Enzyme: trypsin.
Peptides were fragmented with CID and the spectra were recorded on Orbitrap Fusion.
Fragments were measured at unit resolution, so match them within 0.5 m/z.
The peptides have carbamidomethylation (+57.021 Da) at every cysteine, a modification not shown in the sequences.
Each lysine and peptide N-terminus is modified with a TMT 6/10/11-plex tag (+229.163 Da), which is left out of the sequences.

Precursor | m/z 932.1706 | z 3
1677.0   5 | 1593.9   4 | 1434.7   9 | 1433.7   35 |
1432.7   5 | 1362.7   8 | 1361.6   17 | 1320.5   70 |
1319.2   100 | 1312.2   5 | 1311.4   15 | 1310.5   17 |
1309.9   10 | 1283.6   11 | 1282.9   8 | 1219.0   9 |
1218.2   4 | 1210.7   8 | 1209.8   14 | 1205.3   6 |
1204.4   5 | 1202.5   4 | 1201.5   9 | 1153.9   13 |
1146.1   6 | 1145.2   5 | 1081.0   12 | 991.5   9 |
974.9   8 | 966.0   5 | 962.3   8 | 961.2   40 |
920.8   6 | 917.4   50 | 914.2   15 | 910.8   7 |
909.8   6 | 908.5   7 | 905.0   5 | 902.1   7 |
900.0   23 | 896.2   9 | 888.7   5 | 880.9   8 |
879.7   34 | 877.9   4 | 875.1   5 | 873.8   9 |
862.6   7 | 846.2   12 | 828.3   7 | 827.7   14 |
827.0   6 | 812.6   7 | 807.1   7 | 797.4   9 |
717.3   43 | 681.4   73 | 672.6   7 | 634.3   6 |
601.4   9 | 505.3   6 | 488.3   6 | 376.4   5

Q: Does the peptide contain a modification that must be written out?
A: No, there is none to report.

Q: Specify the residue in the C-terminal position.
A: K (lysine).

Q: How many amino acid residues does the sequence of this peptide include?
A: Residues: 15.

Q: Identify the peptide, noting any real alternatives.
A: EETQEDKDCPIKEEK (confidence 0.99)

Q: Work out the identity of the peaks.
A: 376.4 [y1], 505.3 [y2], 634.3 [y3], 991.5 [y4], 1201.5 [y6], 601.4 [y6++], 1361.6 [y7], 681.4 [y7++], 917.4 [y9++], 974.9 [y10++], 1153.9 [y13++], 1219.0 [y14++], 846.2 [b5], 961.2 [b6], 1433.7 [b8], 797.4 [b9++], 1081.0 [b12++], 908.5 [y9-H2O++], 966.0 [y10-H2O++], 828.3 [b5-H2O], 717.3 [b4 or b8++], 1209.8 [b14++ or y14-H2O++], 962.3 [b6 M+1], 1202.5 [y6 M+1], 1362.7 [y7 M+1], 1434.7 [b8 M+1]

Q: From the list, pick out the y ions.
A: y1, y2, y3, y4, y6, y7, y9, y10, y13 and y14.

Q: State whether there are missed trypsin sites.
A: 2, namely after K7 and K12.

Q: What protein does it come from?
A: Tyrosine-protein phosphatase non-receptor type 1 (PTPN1, P18031), residues 336 to 350.

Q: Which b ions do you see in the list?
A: b5, b6, b8, b9 and b12.